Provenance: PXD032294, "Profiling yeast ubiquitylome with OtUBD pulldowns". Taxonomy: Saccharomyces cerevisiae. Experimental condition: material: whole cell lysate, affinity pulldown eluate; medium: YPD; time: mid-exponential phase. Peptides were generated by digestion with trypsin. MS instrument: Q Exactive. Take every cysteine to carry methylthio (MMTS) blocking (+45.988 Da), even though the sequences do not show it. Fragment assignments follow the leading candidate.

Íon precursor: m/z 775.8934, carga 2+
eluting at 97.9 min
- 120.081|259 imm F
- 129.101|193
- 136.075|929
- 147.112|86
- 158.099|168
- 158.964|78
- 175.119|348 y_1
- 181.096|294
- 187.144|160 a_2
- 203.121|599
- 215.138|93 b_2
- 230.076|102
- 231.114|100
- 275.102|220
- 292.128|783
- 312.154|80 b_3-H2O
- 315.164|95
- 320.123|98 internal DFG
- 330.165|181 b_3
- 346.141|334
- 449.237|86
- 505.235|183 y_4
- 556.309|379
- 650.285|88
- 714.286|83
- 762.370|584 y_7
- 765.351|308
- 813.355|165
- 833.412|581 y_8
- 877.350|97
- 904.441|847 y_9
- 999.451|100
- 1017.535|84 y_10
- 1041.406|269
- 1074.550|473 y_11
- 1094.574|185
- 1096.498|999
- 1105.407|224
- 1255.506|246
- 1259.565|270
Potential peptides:
#1 LTDFGLAAGTVSNER: 0.99
Mass error: -0.9 ppm | Matched intensity: 35% | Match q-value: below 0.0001 | Taxon: Saccharomyces cerevisiae | Observed mass: 1549.772 Da | Order not fixed by the main ion series: L1-T2, G9-V11, S12-E14